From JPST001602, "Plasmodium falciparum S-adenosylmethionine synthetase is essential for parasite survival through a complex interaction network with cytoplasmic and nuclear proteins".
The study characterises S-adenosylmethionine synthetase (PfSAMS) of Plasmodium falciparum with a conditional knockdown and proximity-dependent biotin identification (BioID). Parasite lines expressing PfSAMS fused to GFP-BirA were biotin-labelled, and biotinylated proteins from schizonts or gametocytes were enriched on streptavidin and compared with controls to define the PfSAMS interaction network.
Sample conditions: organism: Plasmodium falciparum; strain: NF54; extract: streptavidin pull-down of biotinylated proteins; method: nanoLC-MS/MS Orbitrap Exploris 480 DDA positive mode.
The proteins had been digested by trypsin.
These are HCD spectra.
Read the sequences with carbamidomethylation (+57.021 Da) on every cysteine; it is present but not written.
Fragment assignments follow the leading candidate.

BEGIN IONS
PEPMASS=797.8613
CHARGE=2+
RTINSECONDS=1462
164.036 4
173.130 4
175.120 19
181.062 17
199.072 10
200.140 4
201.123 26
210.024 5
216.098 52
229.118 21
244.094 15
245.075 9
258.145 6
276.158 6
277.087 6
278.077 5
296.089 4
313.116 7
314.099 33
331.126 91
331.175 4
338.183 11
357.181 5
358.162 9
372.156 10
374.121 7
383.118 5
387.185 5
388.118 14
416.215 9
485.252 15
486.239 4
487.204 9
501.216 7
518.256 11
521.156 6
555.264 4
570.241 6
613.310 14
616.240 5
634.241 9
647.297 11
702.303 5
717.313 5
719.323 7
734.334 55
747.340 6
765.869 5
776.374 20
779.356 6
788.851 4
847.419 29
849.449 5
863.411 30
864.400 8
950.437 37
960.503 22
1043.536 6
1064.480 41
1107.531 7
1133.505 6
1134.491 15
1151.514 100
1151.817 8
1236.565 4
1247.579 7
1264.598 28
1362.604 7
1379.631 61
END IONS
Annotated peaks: 173.130 internal-LS-CO | 175.120 y1 | 199.072 b2-NH3 | 201.123 internal-LS | 216.098 b2 | 229.118 internal-DL | 244.094 internal-QD | 313.116 b3-H2O | 314.099 b3-NH3 | 331.126 b3 | 338.183 y2 | 485.252 y3 | 613.310 y4 | 776.374 y5 | 788.851 precursor-H2O²⁺ | 863.411 y6 | 950.437 y7 | 1064.480 y8 | 1133.505 y9-H2O | 1134.491 y9-NH3 | 1151.514 y9 | 1247.579 y10-NH3 | 1264.598 y10 | 1362.604 y11-NH3 | 1379.631 y11
Matches:
* SQDLSNSSYQFYR | confident
Modifications: none
Theoretical neutral mass: 1593.7059 Da
Intensity explained: 64%
Bonds covered: 11 of 12
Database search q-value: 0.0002